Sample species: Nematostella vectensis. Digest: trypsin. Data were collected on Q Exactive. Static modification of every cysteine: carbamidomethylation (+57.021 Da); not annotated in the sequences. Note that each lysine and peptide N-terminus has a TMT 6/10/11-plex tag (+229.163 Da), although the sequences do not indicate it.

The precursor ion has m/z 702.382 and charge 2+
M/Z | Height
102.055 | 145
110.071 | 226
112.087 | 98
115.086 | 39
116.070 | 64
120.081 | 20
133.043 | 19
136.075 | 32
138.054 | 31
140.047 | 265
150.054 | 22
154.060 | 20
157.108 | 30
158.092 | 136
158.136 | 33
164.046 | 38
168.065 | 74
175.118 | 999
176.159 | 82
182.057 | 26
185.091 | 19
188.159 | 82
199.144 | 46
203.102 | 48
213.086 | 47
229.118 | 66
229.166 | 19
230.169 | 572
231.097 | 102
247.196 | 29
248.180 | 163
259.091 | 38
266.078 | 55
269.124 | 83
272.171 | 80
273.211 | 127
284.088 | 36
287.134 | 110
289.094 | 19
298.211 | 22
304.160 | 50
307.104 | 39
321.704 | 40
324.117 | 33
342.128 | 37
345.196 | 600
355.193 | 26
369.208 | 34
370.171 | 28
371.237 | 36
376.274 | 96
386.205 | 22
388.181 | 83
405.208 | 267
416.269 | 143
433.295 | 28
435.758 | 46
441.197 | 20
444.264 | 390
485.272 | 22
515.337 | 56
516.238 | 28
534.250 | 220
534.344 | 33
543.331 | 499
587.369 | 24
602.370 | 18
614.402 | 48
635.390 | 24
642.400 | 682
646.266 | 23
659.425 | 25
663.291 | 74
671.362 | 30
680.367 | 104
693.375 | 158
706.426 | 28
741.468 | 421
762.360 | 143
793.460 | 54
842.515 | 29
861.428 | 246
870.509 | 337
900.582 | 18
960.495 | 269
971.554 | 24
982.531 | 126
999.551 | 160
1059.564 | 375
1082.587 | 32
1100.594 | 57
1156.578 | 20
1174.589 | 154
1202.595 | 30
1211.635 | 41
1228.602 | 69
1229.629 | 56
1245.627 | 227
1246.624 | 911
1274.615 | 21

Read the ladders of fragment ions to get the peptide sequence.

The 2+ precursor at m/z 702.382 corresponds to a neutral mass of 1402.749 Da.

The y ladder begins at 19.018 (water plus a proton) and is read from the C-terminus:
y1 175.118: +156.100 = R
y2 304.160: +129.042 = E
y3 405.208: +101.048 = T
y4 534.250: +129.042 = E
y5 663.291: +129.041 = E
y6 762.360: +99.069 = V
y7 861.428: +99.068 = V
y8 960.495: +99.067 = V
y9 1059.564: +99.069 = V
Step from the last y ion to MH+: 344.19 = D with the terminal +229.16

The b series goes from the N-terminus, and its starting value is a proton (1.007):
b1 345.196: +344.189 = D with the terminal +229.16
b2 444.264: +99.068 = V
b3 543.331: +99.067 = V
b4 642.400: +99.069 = V
b5 741.468: +99.068 = V
b6 870.509: +129.041 = E
b7 999.551: +129.042 = E
b8 1100.594: +101.043 = T
Final b -> MH+ less water: 285.15 = a gap, perhaps E + R, or V + W

With a calculated mass of 1402.751 Da, DVVVVEETER is the matched peptide.

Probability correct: 99%
Fragment annotation:
175.118 y1
642.400 b4
345.196 b1
230.169 cleaved tag
543.331 b3
741.468 b5
444.264 b2
1059.564 y9
870.509 b6
960.495 y8
405.208 y3
861.428 y7
534.250 y4
999.551 b7
693.375 prec-H2O++
102.055 immonium E
416.269 a2
762.360 y6
158.092 y1-NH3
287.134 y2-NH3
231.097 int ET
112.087 immonium R-NH3
388.181 y3-NH3
663.291 y5
229.118 int VE
1100.594 b8
515.337 a3
304.160 y2
203.102 int ET-CO
614.402 a4
213.086 int ET-H2O
199.144 int VV
1211.635 b9-H2O
259.091 int EE
1082.587 b8-H2O
157.108 y1-H2O
842.515 a6
516.238 y4-H2O
971.554 a7
646.266 y5-NH3
298.211 int VVV